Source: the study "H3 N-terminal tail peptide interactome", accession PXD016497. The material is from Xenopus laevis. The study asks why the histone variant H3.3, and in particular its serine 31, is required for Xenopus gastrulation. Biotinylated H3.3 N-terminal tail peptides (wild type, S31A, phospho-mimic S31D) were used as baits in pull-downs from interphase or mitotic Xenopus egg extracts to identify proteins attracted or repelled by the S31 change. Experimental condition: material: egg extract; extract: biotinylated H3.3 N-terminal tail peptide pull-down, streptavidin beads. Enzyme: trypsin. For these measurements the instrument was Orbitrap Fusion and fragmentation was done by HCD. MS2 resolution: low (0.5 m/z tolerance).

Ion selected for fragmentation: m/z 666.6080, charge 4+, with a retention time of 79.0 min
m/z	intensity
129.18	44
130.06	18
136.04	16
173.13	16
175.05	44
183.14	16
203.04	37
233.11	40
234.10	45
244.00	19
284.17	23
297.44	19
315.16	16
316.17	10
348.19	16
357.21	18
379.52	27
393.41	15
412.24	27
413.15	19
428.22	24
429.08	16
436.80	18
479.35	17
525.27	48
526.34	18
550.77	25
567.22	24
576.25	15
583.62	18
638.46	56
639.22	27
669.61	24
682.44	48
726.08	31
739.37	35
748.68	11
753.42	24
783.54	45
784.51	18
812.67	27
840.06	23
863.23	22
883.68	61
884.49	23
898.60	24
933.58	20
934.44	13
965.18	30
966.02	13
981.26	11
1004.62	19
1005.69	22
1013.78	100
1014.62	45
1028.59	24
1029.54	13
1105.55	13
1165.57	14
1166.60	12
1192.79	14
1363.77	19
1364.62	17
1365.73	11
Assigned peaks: 234.10: y2; 203.04: y4++; 567.22: y5; 284.17: y5++; 753.42: y7; 1028.59: y9; 1165.57: y10; 669.61: y12++; 726.08: y13++; 783.54: y14++; 883.68: y16++; 965.18: y17++; 1013.78: y18++; 525.27: b5; 638.46: b6; 898.60: b8; 129.18: y1-H2O; 183.14: a2; 840.06: y15++ or b23+++; 136.04: Imm-Y; 526.34: b5 13C; 1029.54: y9 13C; 1166.60: y10 13C
Putative peptide: LPADKIPYSLDLTAHFQSVYGISK
Confidence: 0.99
Mods: none
Formula: C124H191N29O36
Cleavages seen: 13 of 23
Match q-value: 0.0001
Protein match: MGC83495 protein (vwa5a.2.L, Q6IND5)
Measured neutral mass: 2662.403 Da
Order taken from the database: L1-K5, S9-L10, T13-A14, F16-Q17, S18-V19, G21-I22, S23-K24